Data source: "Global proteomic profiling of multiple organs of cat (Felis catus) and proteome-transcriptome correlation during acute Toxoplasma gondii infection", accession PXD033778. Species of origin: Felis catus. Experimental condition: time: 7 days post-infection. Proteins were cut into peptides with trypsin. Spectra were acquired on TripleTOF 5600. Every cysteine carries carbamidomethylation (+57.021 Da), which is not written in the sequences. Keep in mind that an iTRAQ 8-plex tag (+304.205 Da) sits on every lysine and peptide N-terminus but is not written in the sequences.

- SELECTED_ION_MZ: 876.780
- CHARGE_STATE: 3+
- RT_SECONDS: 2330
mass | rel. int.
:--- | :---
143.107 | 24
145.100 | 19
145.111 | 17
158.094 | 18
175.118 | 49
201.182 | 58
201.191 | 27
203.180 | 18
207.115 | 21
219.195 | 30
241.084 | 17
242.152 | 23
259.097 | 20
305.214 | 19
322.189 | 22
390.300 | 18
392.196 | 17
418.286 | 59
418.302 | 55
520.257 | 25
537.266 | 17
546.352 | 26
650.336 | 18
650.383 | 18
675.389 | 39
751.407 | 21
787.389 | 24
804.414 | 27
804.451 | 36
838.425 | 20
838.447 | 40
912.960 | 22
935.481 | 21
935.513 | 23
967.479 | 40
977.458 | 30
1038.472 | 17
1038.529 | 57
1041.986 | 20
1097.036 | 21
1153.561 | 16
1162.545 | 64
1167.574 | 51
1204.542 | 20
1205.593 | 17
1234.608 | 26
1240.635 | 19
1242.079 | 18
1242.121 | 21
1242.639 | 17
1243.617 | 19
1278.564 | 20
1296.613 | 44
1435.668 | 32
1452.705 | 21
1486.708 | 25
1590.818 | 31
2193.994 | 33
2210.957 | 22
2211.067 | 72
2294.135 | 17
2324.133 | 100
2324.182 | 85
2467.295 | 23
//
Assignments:
* 175.118 = y1 +R
* 322.189 = y2 +F
* 751.407 = y6
* 838.447 = y7 +S
* 967.479 = y8 +E
* 1038.529 = y9 +A
* 1167.574 = y10 +E
* 1296.613 = y11 +E
* 1452.705 = y12 +R
* 912.960 = y15²⁺ +MLQ
* 977.458 = y16²⁺ +E
* 1041.986 = y17²⁺ +E
* 2211.067 = y18 +Q
* 418.302 = b1 +L
* 546.352 = b2 +Q
* 675.389 = b3 +E
* 804.451 = b4 +E
* 935.481 = b5 +M
* 1590.818 = b10
* 158.094 = y1-NH3
* 392.196 = y3-NH3
* 520.257 = y4-NH3
* 1435.668 = y12-NH3
* 838.425 = y14-H2O²⁺
* 2193.994 = y18-NH3
* 1097.036 = y18-H2O²⁺
* 787.389 = b10-NH3²⁺
* 390.300 = a1
* 242.152 = int. LQ
* 305.214 = cleaved tag
Sequences that fit:
  LQEEMLQREEAESTLQSFR (prob. 99%)
Formula: C104[13C]7H182N31[15N]O39S
Share of listed intensity explained: 50%
Backbone bonds with an ion: 14 of 18
Protein: Vimentin (VIM, A0ABI7YXG4)
Organism: Felis catus
Observed mass: 2627.318 Da